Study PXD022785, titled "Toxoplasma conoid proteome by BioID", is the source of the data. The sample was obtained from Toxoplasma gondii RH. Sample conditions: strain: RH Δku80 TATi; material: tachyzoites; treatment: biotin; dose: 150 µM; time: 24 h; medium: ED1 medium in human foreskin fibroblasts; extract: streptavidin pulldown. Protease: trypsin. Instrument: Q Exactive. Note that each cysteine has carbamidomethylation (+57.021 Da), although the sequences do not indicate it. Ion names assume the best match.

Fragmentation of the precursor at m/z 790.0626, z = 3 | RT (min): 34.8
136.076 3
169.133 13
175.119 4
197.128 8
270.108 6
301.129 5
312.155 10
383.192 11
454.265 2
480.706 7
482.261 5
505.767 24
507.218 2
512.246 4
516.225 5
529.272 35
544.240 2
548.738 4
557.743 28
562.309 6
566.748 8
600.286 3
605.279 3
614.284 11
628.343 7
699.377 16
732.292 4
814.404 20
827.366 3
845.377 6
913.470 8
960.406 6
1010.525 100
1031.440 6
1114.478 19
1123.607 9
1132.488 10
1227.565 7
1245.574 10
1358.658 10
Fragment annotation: Y immonium 136.076; int. PV-CO 169.133; y1 175.119; int. PV 197.128; b2 301.129; int. PVD 312.155; int. PVDA 383.192; b9 2+ 480.706; int. PVDAV 482.261; y9 2+ 505.767; b10-H2O 2+ 507.218; y4-NH3 512.246; b10 2+ 516.225; y4 529.272; b11-H2O 2+ 557.743; y10 2+ 562.309; b11 2+ 566.748; b12-H2O 2+ 614.284; y5 628.343; y6 699.377; b7 732.292; y7 814.404; b8-H2O 827.366; b8 845.377; y8 913.470; b9 960.406; y9 1010.525; b10 1031.440; b11-H2O 1114.478; y10 1123.607; b11 1132.488; b12-H2O 1227.565; b12 1245.574; b13 1358.658
Interpretation: YHADTGSLDATLLPVDAVPQER (99%)
Chemical formula: C103H162N28O36 | Calculated mass: 2367.1707 Da | Mass error: -2.0 ppm | Intensity explained: 95% | Protein match: Uncharacterized protein (BN1205_062000, A0A125YYX2) | Residues: 508-529 | Precursor neutral mass: 2367.166 Da